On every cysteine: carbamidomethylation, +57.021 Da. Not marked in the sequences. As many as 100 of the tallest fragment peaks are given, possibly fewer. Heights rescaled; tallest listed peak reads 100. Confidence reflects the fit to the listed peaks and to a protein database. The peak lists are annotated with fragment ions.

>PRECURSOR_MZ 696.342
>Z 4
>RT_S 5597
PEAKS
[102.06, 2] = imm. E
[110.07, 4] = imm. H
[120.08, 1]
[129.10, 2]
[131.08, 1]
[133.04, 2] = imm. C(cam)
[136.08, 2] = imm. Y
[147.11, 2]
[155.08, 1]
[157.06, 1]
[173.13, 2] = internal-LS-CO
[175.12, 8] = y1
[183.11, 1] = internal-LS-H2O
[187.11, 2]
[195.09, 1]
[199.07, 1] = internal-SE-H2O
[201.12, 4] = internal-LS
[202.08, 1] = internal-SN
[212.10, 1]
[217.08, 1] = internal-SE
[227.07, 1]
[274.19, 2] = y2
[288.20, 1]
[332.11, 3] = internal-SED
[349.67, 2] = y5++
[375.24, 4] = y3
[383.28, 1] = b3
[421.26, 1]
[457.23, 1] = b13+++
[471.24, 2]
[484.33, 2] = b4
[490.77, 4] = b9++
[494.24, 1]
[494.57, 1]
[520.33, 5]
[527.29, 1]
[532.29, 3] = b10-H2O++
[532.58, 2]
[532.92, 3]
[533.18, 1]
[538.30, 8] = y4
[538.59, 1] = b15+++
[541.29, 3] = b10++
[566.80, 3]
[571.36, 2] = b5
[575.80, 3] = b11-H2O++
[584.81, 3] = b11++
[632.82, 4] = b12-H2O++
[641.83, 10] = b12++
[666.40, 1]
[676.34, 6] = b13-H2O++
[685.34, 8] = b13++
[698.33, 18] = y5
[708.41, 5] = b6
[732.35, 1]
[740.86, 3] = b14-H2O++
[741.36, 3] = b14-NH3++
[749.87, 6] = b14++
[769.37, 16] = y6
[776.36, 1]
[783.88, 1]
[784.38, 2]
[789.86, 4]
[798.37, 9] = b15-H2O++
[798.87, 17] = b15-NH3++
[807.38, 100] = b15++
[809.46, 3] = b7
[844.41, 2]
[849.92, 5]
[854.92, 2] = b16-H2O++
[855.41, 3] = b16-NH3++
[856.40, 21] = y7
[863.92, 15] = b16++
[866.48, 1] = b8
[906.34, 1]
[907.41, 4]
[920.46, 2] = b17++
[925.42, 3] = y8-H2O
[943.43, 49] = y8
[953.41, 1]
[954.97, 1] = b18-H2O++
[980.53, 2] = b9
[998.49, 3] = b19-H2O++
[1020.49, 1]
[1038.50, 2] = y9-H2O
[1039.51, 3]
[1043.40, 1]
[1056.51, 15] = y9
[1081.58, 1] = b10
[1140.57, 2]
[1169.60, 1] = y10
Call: RLLTSHTGNTSNSEDILSSACYTVR
Probability: 99%
Modifications: only the fixed ones; Elemental formula: C114H188N36O43S; Monoisotopic mass: 2781.3352 Da; Explained intensity: 86%; Neutral mass: 2781.339 Da; Residues whose order the peaks leave open: R1-L3

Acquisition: Organism of origin: Homo sapiens. Dissociation method: HCD.